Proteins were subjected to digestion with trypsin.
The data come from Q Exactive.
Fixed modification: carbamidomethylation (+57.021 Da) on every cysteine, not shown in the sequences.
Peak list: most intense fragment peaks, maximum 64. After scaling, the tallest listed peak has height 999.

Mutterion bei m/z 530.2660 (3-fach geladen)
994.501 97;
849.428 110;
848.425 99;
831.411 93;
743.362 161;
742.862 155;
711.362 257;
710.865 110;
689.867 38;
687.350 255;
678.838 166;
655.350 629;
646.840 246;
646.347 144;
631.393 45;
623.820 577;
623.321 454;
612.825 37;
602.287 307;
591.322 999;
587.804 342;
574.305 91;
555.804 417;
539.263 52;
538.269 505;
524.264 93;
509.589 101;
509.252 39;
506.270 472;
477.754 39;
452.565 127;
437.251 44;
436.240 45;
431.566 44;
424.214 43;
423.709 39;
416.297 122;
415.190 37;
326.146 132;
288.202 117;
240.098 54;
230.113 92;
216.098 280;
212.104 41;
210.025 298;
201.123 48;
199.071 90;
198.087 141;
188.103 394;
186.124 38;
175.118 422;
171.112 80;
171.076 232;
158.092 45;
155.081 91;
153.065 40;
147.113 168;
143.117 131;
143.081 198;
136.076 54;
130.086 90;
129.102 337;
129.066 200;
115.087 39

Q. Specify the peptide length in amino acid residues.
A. It has 15 residues.

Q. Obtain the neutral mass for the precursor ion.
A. 1587.776 Da = 3 × (m/z − 1.00728).

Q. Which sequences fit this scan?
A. NTQAVGM[+15.9949]IRPGSGER
Conf.: very high, 99%

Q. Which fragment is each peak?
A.
591.32,y_12-CH4SO^2+
655.35,y_13-CH4SO^2+
623.82,y_12^2+ isotope
538.27,y_10^2+
506.27,y_10-CH4SO^2+
623.32,y_12^2+
175.12,y_1
555.80,y_11-CH4SO^2+
188.10,a_2
587.80,y_11^2+
602.29,y_6
216.10,b_2
687.35,y_13^2+
678.84,y_13-NH3^2+
198.09,b_2-H2O
326.15,b_3-H2O
524.26,parent-H2O^3+
199.07,b_2-NH3
158.09,y_1-NH3
436.24,y_8^2+
415.19,b_4